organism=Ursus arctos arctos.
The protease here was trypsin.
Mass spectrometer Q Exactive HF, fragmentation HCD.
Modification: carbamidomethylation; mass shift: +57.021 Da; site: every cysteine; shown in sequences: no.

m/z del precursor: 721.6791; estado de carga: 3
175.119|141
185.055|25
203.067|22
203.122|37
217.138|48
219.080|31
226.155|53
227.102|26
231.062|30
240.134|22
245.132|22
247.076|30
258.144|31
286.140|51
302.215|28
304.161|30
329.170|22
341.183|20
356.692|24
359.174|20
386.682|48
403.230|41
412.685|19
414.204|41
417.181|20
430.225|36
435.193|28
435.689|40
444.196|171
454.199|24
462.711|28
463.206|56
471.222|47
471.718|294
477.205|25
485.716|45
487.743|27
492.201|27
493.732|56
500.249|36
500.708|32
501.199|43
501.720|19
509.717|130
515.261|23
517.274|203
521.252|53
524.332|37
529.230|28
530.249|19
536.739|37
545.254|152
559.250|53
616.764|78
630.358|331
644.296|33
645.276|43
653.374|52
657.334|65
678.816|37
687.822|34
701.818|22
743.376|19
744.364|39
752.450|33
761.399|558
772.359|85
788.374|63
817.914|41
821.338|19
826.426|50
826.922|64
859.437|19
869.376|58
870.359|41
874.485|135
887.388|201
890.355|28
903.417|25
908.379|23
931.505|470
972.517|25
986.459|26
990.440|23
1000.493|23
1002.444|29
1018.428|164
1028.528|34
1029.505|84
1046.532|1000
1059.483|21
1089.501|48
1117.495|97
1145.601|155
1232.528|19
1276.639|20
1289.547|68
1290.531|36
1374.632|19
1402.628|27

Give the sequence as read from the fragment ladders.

The uncharged mass of the precursor at m/z 721.6791 (3+) is 2162.015 Da.

y-ion ladder, read starting at the C-terminus, from H2O plus a proton (19.018):
y1 175.119: +156.101 = R
y2 304.161: +129.042 = E
y3 403.230: +99.069 = V
y4 517.274: +114.044 = N
y5 630.358: +113.084 = L/I
y6 761.399: +131.041 = M
y7 874.485: +113.086 = L/I
y8 931.505: +57.020 = G
y9 1046.532: +115.027 = a gap consistent with D
y10 1145.601: +99.069 = V
y11 1276.639: +131.038 = M
What is left from the last y ion to MH+: 886.38 = a stretch of undetermined residues

b ions in order from the N-terminus, measured from a proton (1.007):
b2 231.062: +230.055 = a gap consistent with D + D
b4 515.261: +284.199 = a gap that may be K + R (this step gives no order)
b5 644.296: +129.035 = E
b6 772.359: +128.063 = Q
b7 887.388: +115.029 = D
b8 1018.428: +131.040 = M
b9 1117.495: +99.067 = V
b10 1232.528: +115.033 = a gap consistent with D
b11 1289.547: +57.019 = G
b12 1402.628: +113.081 = L/I

Reading, N- to C-terminus: (230.055 Da)(284.199 Da)EQDMV(115.033 Da)GLMLNVER (unresolved stretches are given as masses). Mass does not tell L from I, so L stands for either.

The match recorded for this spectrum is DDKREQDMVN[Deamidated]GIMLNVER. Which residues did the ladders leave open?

230.055 Da is DD, whose residues add up to 230.054.
284.199 Da is KR, whose residues add up to 284.196.
115.033 Da is N[Deamidated], whose residues add up to 115.027.
Peptide mass: 2162.010 Da (calculated).

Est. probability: 99%
Peak labels:
ion	m/z
y1+	175.119
y2+	304.161
y3+	403.230
y4+	517.274
y5+	630.358
y6+	761.399
y7+	874.485
y8+	931.505
y9+	1046.532
y10+	1145.601
y11+	1276.639
b2+	231.062
b4+	515.261
b5+	644.296
b6+	772.359
b6++	386.682
b7+	887.388
b7++	444.196
b8+	1018.428
b8++	509.717
b9+	1117.495
b9++	559.250
b10+	1232.528
b10++	616.764
b11+	1289.547
b11++	645.276
b12+	1402.628
b12++	701.818
y4-NH3+	500.249
y9-H2O+	1028.528
y9-NH3+	1029.505
y12-NH3+	1374.632
y12-NH3++	687.822
b7-H2O+	869.376
b7-NH3+	870.359
b7-H2O++	435.193
b7-NH3++	435.689
b8-H2O++	500.708
b8-NH3++	501.199
a2+	203.067
a6+	744.364
a9+	1089.501
internal IM-CO	217.138
internal DM-CO	219.080
internal IM	245.132
internal DM	247.076
internal N[Deamidated]GI	286.140
internal MLN	359.174
internal N[Deamidated]GIM	417.181